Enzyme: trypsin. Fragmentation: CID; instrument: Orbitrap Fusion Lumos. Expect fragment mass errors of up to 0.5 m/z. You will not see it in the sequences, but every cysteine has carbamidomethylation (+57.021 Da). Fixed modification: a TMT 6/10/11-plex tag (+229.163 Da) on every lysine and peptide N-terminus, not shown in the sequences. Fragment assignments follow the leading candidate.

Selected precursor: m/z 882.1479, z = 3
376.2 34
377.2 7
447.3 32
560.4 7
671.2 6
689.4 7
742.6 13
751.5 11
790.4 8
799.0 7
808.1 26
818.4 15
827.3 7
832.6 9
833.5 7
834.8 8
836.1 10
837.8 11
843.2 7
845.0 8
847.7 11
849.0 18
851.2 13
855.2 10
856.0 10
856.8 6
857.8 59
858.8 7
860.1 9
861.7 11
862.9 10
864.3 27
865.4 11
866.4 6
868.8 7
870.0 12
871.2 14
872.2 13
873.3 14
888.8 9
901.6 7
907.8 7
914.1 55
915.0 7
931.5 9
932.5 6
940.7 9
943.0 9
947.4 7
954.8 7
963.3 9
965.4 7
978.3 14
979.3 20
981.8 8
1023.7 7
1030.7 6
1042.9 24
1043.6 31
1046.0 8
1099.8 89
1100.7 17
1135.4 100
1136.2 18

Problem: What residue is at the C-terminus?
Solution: That is lysine (K).

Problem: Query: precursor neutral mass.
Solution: By the relation M = (m/z − 1.00728) × 3, M is 2643.422 Da.

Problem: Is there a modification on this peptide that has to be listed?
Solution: No reportable modification.

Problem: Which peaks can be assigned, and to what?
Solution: y1 +K (376.2); y2 +A (447.3); y3 +L (560.4); y4 +E (689.4); y5 +E (818.4); y6 +I (931.5); y7 +V (1030.7); y15++ (954.8); b12++ (751.5); b13++ +L (808.1); b14++ +V (857.8); b15++ +I (914.1); b17++ +EE (1042.9); b18++ +L (1099.8); b19++ +A (1135.4); b6-H2O (790.4); b13-H2O++ (799.0); y1 iso1 (377.2); y6 iso1 (932.5)

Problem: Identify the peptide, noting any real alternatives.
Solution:
- YGGTEASFLCSVLVIEELAK (prob. 0.99)